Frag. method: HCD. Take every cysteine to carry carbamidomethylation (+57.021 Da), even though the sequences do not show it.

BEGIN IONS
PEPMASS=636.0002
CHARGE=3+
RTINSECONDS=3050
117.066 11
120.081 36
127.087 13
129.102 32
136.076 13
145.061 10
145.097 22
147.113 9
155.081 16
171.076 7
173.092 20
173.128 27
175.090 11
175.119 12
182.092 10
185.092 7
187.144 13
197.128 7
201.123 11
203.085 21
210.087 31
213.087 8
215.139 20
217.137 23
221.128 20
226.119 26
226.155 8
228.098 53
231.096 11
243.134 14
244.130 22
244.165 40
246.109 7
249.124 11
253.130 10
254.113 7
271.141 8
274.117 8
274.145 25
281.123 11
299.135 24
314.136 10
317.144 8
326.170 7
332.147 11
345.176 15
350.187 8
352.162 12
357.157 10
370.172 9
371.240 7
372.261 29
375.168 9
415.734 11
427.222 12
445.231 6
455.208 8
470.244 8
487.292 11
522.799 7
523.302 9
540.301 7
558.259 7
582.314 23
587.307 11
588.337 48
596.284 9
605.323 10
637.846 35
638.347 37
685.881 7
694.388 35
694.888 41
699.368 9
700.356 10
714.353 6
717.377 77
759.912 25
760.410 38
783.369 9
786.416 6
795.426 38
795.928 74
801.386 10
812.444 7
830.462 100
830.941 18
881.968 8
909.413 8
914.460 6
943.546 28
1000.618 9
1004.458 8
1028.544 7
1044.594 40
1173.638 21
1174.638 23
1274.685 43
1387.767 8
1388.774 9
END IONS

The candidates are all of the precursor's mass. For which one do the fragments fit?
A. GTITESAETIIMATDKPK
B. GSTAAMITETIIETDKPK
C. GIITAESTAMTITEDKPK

Choice B, GSTAAMITETIIETDKPK. Tally of matched b and y ions: 5 for A, 22 for B and 7 for C.

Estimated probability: 0.99
Peak assignments: {"830.46": "y7", "717.38": "y6", "228.10": "b3-H2O", "588.34": "y5", "1274.69": "y11", "694.89": "y12 2+ isotope", "1044.59": "y9", "244.17": "y2", "795.43": "y14 2+", "760.41": "y13 2+ isotope", "638.35": "y11 2+ isotope", "637.85": "y11 2+", "694.39": "y12 2+", "129.10": "y1-H2O", "372.26": "y3", "943.55": "y8", "759.91": "y13 2+", "299.14": "b4-H2O", "1174.64": "y10 isotope", "145.10": "TA-CO internal", "244.13": "DK internal", "203.09": "AM internal", "1173.64": "y10", "215.14": "IT internal", "173.09": "TA internal", "830.94": "y15 2+", "155.08": "TA-H2O internal", "345.18": "TDK internal", "243.13": "IE internal", "187.14": "IT-CO internal", "415.73": "y7 2+", "175.09": "AM-CO internal", "231.10": "TE internal", "332.15": "TET internal", "117.07": "a2", "487.29": "y4", "145.06": "b2", "700.36": "y6-NH3", "314.14": "TET-H2O internal", "699.37": "y6-H2O", "147.11": "y1", "1388.77": "y12 isotope", "375.17": "TAAM internal", "370.17": "b5-H2O", "213.09": "TE-H2O internal", "350.19": "y6-H2O 2+", "317.14": "b4", "226.16": "y2-H2O", "1387.77": "y12", "246.11": "b3", "685.88": "y12-NH3 2+", "812.44": "y7-H2O", "197.13": "IT-H2O internal", "522.80": "y9 2+", "445.23": "ITET internal", "786.42": "y14-H2O 2+"}